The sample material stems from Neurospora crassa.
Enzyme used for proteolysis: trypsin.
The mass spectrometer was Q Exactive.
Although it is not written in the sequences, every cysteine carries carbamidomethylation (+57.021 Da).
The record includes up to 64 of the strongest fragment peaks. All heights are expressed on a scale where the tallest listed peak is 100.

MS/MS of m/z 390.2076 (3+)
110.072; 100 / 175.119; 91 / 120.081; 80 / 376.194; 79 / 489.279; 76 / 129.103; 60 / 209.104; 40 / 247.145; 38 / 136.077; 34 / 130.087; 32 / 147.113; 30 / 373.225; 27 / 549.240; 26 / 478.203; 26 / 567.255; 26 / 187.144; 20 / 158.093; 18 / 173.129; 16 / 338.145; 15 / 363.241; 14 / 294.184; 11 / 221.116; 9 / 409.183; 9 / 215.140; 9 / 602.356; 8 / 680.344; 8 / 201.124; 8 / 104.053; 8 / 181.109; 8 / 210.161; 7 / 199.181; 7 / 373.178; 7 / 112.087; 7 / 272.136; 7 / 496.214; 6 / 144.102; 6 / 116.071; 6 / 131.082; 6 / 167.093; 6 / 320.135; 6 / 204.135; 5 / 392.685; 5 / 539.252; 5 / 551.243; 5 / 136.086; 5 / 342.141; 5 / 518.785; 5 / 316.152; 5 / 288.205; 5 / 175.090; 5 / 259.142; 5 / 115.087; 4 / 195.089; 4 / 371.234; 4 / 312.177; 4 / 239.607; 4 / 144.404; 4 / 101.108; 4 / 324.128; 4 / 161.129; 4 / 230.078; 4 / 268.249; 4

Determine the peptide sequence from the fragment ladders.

The neutral mass is 1167.601 Da for the 3+ precursor at m/z 390.2076.

y ions read from the C-terminal end; the starting point is water plus a proton (19.018):
y1 175.119: +156.101 = R
y3 376.194: +201.075 = a gap that fits N + S (order open)
y4 489.279: +113.085 = L/I
y5 602.356: +113.077 = L/I
The last y ion falls 566.25 short of MH+, which corresponds to a stretch that the mass alone does not identify

b series, reading in from the N-terminus, initial value a proton (1.007):
b2 209.104: +208.097 = a gap that fits A + H (order open)
b3 338.145: +129.041 = E
b4 409.183: +71.038 = A
b5 496.214: +87.031 = S
b6 567.255: +71.041 = A
b7 680.344: +113.089 = L/I

That gives (208.097 Da)EASALL(201.075 Da)R; these steps do not settle the rest. Any L could be I.

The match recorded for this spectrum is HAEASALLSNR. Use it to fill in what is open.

HA weighs 208.096, for the gap of 208.097.
SN weighs 201.075, for the gap of 201.075.
The whole peptide comes to 1167.600 Da, against 1167.601 measured.

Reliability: 99%
Fragment matches: 175.119 (y1), 376.194 (y3), 489.279 (y4), 602.356 (y5), 209.104 (b2), 338.145 (b3), 409.183 (b4), 496.214 (b5), 567.255 (b6), 680.344 (b7), 158.093 (y1-NH3), 272.136 (y2-NH3), 320.135 (b3-H2O), 478.203 (b5-H2O), 239.607 (b5-H2O++), 549.240 (b6-H2O), 181.109 (a2), 173.129 (internal LS-CO), 201.124 (internal LS), 110.072 (Imm-H), 112.087 (Imm-R-NH3)